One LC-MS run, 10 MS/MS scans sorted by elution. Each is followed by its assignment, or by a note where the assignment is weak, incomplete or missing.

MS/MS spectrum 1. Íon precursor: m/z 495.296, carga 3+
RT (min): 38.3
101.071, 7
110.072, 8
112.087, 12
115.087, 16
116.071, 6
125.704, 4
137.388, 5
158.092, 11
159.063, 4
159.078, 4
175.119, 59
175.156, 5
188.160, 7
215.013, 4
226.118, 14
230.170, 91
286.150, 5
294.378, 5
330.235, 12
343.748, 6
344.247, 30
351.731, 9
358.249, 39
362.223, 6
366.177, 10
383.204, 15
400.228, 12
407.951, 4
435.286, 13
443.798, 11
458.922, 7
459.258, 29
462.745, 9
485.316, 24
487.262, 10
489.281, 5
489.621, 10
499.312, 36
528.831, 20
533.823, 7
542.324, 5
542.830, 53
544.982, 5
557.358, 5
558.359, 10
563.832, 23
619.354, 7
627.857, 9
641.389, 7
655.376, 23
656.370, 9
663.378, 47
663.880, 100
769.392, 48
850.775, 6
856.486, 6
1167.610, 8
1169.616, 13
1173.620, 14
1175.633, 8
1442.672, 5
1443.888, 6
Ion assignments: {"y1+": 175.119, "y3+": 400.228, "y4+": 487.262, "y7+": 769.392, "y8++": 563.832, "b2++": 358.249, "b4++": 435.286, "b5++": 499.312, "b6++": 542.830, "b8++": 655.376, "y1-NH3+": 158.092, "y2-NH3+": 286.150, "y3-NH3+": 383.204, "b6-H2O++": 533.823, "a1+": 330.235, "precursor-NH3+++": 489.621, "Q immonium": 101.071, "R-NH3 immonium": 112.087, "cleaved tag": 230.170}
Suggested sequence: [TMT6plex]-QK[TMT6plex]PGQSPQR (probable, 90%)
Modified residues: a TMT 6/10/11-plex tag on the N-terminus and a TMT 6/10/11-plex tag on K2
Monoisotopic mass: 1482.8673 Da
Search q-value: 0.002
Order not shown by the fragments: P3-G4, P7-Q8

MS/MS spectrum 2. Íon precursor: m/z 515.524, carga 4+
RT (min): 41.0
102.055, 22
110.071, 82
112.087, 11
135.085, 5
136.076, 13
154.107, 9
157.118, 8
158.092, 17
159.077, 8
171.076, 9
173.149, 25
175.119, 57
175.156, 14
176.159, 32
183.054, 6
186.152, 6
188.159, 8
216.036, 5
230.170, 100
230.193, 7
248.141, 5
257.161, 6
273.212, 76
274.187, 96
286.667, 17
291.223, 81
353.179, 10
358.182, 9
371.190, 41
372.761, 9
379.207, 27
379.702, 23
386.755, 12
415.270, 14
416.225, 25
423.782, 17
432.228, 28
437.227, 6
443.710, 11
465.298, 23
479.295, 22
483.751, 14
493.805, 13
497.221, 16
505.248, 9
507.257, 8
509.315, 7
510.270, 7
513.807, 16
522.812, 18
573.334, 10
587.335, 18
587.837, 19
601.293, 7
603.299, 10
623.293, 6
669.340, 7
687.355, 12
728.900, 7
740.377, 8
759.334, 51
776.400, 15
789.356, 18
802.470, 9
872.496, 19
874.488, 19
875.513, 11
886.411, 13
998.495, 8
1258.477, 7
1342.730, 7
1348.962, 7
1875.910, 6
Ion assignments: {"y1+": 175.119, "y4+": 603.299, "y6+": 789.356, "y7+": 886.411, "y7++": 443.710, "b3++": 386.755, "b4++": 415.270, "b5++": 479.295, "b6++": 522.812, "b7++": 587.335, "b10++": 728.900, "y1-NH3+": 158.092, "b6-H2O++": 513.807, "E immonium": 102.055, "H immonium": 110.071, "R-NH3 immonium": 112.087, "Y immonium": 136.076, "cleaved tag": 230.170, "b7++ 13C": 587.837}
Suggested sequence: [TMT6plex]-K[TMT6plex]GQGQSEPGEYQHR (probable, 95%)
Modified residues: a TMT 6/10/11-plex tag on the N-terminus and a TMT 6/10/11-plex tag on K1
Monoisotopic mass: 2058.0648 Da
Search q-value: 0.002
Order not shown by the fragments: K1-Q3, G9-E10, Y11-H13

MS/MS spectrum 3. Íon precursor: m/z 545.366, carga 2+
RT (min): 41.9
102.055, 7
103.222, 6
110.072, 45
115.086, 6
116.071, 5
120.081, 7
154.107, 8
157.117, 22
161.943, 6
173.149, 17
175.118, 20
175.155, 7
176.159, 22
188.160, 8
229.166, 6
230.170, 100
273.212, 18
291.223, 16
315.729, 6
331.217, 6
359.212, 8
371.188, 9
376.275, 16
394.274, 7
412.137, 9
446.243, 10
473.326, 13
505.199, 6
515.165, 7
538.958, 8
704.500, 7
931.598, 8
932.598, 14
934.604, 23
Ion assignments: no ion series assigned
Suggested sequence: unknown

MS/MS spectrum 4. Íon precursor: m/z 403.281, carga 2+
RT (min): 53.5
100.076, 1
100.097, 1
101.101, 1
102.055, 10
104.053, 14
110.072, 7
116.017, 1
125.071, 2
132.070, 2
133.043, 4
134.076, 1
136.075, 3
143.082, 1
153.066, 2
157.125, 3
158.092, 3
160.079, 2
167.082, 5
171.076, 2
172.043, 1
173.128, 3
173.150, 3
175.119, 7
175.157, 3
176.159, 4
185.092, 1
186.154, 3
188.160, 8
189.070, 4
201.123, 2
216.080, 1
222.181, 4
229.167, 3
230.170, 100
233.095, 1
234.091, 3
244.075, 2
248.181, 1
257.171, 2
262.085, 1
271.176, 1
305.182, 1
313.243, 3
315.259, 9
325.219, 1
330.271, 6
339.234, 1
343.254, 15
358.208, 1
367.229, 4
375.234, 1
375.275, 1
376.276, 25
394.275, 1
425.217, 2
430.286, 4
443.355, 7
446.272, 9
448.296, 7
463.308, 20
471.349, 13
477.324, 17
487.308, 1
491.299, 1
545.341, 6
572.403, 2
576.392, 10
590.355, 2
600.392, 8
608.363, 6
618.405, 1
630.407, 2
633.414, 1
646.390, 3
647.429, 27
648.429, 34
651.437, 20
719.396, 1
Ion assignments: no ion series assigned
Suggested sequence: unknown

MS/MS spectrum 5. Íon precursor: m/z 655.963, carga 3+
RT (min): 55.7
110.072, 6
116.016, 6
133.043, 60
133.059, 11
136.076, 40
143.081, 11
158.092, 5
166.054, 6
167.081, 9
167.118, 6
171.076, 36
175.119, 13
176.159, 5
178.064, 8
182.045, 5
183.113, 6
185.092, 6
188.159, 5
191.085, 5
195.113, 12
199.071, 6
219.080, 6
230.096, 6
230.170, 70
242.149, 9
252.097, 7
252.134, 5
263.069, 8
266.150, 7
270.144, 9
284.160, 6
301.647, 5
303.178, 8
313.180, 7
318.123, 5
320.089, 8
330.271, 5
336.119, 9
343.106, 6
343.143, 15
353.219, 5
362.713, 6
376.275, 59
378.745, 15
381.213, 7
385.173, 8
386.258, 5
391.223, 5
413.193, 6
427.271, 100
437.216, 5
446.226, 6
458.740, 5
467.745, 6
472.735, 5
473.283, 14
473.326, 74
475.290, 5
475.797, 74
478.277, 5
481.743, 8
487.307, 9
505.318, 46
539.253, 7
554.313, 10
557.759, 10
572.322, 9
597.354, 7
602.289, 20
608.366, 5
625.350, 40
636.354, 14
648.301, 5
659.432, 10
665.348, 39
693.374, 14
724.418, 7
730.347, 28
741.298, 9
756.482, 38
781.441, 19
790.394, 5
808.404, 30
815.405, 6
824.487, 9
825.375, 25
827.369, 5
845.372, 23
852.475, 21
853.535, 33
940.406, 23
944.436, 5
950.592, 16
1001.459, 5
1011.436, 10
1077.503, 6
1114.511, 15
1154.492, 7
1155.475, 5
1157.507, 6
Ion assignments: no ion series assigned
Suggested sequence: no confident match

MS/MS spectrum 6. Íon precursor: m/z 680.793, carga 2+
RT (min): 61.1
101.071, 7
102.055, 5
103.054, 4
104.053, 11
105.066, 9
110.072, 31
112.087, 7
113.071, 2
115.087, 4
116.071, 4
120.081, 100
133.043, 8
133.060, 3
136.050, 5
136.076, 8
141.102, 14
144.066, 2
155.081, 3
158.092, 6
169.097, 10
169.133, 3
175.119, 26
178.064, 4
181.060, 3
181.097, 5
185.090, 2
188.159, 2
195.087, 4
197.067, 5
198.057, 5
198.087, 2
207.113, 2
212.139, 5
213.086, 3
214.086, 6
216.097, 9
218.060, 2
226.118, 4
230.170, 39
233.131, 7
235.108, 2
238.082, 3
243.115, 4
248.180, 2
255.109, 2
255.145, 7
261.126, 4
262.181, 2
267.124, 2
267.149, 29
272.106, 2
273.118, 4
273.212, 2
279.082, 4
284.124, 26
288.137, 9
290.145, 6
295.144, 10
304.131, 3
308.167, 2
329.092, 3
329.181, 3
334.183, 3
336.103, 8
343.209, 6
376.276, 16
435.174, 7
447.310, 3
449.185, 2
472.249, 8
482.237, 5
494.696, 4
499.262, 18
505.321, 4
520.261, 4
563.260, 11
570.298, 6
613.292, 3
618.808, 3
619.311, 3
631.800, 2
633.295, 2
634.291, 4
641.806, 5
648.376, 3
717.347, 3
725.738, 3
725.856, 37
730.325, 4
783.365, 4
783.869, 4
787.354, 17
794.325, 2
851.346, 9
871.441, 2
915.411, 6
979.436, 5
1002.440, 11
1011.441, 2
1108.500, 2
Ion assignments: no ion series assigned
Suggested sequence: unidentified

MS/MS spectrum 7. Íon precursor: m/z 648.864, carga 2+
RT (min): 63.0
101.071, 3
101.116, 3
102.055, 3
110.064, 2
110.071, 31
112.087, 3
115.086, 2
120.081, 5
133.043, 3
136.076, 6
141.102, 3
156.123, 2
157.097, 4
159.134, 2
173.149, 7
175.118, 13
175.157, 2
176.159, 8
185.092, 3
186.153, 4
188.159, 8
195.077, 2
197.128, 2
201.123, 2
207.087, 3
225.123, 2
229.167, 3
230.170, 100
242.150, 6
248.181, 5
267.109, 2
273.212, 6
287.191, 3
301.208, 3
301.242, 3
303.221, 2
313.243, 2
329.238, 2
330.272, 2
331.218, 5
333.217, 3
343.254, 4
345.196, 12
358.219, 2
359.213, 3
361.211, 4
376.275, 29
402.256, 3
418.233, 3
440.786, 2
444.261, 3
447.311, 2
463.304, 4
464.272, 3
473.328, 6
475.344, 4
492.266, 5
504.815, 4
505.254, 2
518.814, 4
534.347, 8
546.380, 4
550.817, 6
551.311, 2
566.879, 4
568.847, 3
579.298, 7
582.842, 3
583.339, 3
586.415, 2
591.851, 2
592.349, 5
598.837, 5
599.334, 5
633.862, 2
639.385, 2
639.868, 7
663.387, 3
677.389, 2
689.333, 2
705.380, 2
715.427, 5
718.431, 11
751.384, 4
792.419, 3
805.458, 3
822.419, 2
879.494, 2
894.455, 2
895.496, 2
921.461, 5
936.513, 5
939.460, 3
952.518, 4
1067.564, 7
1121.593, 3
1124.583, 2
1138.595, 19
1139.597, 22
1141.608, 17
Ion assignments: {"y1+": 376.275, "y2+": 447.311, "y3+": 534.347, "y5+": 718.431, "y6+": 805.458, "y7+": 952.518, "b1+": 345.196, "b2+": 492.266, "b3+": 579.298, "b7+": 921.461, "a2+": 464.272, "a3+": 551.311, "precursor-H2O++": 639.868, "F immonium": 120.081, "cleaved tag": 230.170}
Suggested sequence: [TMT6plex]-DFSPSSAK[TMT6plex] (uncertain, 55%)

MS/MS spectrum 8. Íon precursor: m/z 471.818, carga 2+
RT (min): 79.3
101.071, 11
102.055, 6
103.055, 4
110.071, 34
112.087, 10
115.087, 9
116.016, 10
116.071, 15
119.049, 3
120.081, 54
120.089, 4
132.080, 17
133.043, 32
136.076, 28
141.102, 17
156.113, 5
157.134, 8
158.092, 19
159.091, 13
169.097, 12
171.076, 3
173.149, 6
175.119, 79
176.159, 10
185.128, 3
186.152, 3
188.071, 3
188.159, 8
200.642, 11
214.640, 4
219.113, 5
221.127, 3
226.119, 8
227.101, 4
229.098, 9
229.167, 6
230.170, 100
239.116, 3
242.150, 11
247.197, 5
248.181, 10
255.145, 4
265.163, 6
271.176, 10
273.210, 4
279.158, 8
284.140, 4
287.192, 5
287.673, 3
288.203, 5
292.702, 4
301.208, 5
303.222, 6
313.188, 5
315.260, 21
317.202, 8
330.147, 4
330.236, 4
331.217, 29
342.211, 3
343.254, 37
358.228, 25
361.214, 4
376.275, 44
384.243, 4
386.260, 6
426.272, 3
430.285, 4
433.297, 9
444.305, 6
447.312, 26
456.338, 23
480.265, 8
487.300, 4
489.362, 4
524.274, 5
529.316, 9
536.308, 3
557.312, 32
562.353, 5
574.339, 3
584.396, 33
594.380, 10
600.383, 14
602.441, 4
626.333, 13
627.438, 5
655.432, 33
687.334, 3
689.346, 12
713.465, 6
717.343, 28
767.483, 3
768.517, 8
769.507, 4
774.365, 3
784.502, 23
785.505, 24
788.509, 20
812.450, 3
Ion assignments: {"y1+": 175.119, "y2+": 288.203, "y5+": 487.300, "y6+": 600.383, "b1+": 343.254, "b2+": 456.338, "b4+": 584.396, "b5+": 655.432, "b6+": 768.517, "y1-NH3+": 158.092, "y2-NH3+": 271.176, "y3-NH3+": 342.211, "a1+": 315.260, "a5+": 627.438, "int. LGA": 242.150, "int. LGAA": 313.188, "R-NH3 immonium": 112.087, "cleaved tag": 230.170}
Suggested sequence: [TMT6plex]-LLGAALR (favoured, 75%)

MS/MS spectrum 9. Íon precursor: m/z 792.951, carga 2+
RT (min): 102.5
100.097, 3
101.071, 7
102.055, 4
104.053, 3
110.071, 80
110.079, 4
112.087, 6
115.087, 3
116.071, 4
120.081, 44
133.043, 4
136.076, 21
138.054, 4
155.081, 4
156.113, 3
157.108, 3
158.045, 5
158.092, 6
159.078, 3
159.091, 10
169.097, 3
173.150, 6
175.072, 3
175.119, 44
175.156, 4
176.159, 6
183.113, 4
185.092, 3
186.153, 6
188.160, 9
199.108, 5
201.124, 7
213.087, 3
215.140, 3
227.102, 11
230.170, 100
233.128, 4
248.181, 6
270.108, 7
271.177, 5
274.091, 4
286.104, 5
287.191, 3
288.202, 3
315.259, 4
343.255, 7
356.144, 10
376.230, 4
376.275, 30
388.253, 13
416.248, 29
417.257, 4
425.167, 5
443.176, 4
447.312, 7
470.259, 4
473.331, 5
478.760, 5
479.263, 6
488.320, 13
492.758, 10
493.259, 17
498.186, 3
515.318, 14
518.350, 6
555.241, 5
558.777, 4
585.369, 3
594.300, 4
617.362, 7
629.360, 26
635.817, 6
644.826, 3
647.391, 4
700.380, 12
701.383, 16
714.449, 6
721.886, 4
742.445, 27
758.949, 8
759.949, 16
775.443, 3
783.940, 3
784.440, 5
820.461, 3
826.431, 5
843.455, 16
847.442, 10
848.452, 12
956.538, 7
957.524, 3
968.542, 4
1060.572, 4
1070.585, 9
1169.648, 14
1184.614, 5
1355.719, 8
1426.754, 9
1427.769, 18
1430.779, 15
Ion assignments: no ion series assigned
Suggested sequence: unknown

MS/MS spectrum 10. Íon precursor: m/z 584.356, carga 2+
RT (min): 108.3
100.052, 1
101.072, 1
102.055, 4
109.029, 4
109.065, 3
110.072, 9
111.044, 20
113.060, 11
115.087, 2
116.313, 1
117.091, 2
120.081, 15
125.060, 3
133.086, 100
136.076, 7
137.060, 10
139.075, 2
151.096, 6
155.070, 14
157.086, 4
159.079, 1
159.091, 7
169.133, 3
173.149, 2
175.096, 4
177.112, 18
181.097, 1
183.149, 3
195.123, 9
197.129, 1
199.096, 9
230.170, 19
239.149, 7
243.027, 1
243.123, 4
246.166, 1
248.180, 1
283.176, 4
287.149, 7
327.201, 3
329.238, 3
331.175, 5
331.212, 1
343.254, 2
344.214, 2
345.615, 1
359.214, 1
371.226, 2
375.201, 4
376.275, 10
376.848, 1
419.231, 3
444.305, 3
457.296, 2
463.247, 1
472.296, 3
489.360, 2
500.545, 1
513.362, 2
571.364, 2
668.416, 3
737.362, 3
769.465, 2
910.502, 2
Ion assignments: no ion series assigned
Suggested sequence: unassigned

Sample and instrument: The material is from Canis lupus familiaris. Experimental condition: material: cerebrospinal fluid. Digestion enzyme: trypsin. Run on Q Exactive Plus.